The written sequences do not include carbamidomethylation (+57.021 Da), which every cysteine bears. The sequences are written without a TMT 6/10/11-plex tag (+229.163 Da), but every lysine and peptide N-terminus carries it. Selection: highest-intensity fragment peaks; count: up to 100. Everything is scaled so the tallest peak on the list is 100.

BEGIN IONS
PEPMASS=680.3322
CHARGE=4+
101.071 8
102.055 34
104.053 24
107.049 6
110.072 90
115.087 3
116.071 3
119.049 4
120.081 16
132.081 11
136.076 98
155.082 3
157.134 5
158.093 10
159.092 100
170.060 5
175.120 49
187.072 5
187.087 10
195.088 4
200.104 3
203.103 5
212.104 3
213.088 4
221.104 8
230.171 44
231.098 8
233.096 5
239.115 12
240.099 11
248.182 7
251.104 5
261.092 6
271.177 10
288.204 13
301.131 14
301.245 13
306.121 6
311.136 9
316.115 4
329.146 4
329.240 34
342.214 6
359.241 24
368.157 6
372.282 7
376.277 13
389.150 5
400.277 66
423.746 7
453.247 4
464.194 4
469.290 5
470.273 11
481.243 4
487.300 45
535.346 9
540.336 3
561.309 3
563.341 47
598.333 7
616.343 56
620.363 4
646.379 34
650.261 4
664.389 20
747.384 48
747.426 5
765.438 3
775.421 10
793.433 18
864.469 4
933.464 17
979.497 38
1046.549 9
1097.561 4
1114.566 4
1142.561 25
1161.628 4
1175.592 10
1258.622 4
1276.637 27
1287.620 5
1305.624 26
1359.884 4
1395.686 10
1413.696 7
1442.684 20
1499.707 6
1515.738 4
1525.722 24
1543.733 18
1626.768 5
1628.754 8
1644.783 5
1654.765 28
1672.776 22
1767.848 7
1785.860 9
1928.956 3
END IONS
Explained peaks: 175.12 y1 +R; 288.20 y2 +L; 359.24 y3 +A; 487.30 y4 +Q; 616.34 y5 +E; 747.38 y6 +M; 933.46 y7 +W; 1046.55 y8 +L; 1175.59 y9 +E; 1276.64 y10 +T; 1413.70 y11 +H; 329.24 b1 +V; 400.28 b2 +A; 563.34 b3 +Y; 664.39 b4 +T; 793.43 b5 +E; 864.47 b6 +A; 979.50 b7 +D; 1142.56 b8 +Y; 1305.62 b9 +Y; 1442.68 b10 +H; 1543.73 b11 +T; 1672.78 b12 +E; 1785.86 b13 +L; 158.09 y1-17; 271.18 y2-17; 342.21 y3-17; 469.29 y4-18; 470.27 y4-17; 598.33 y5-18; 1258.62 y10-18; 1395.69 y11-18; 646.38 b4-18; 775.42 b5-18; 1287.62 b9-18; 1525.72 b11-18; 1654.77 b12-18; 1767.85 b13-18; 301.25 a1; 372.28 a2; 535.35 a3; 765.44 a5; 1114.57 a8; 1515.74 a11; 1644.78 a12; 187.07 AD internal; 200.10 QA internal; 203.10 TE-28 internal; 213.09 TE-18 internal; 221.10 HT-18 internal; 231.10 TE internal; 233.10 ME-28 internal; 239.12 HT internal; 261.09 ME internal; 301.13 YH internal; 311.14 EQA-18 internal; 316.12 EAD internal; 329.15 EQA internal; 368.16 HTE internal; 389.15 MEQ internal; 464.19 YYH internal; 481.24 HTEL internal; 101.07 imm(Q); 102.06 imm(E); 104.05 imm(M); 110.07 imm(H); 136.08 imm(Y); 159.09 imm(W); 230.17 whole tag
Peptide: VAYTEADYYHTELWMEQALR
Confidence in the match: near certain
Chemical formula: C121[13C]4H181N28[15N]O37S
Calculated monoisotopic mass: 2717.2998 Da
Bond coverage: 19 of 19
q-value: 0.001
Species: Homo sapiens
Precursor neutral mass: 2717.300 Da
Stretches of unproven order: none

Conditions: The sample originates from Homo sapiens. Conditions of this sample: strain: iPSC line with NKX2-1 GFP and SFTPC tdTomato reporters; material: iPSC-derived alveolar epithelial type 2 cells; genotype: doxycycline-inducible KRAS G12D in AAVS1; extract: whole proteome; tmt mix: doxycycline vs vehicle. Proteins were cut into peptides with trypsin. The measurements were made on Q Exactive HF-X. The software merged each recognised isotope cluster into one peak at charge 1.